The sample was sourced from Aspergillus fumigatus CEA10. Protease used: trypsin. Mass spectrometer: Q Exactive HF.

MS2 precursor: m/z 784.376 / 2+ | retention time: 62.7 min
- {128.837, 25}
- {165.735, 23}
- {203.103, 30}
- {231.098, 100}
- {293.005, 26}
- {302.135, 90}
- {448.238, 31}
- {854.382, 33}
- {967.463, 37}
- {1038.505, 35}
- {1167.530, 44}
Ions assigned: 448.238 -> y4, 854.382 -> y7 +YQD, 967.463 -> y8 +L, 1038.505 -> y9 +A, 231.098 -> b2 +TE, 302.135 -> b3 +A, 203.103 -> a2
Peptide: TEAVEALYQDMAAR, firm, 99%
Mods: none
Theoretical neutral mass: 1566.7348 Da
Share of listed intensity explained: 75%
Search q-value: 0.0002
Organism: Aspergillus fumigatus
Precursor neutral mass: 1566.737 Da
Stretches of unproven order: T1-E2, V4-E5, Y8-D10, M11-R14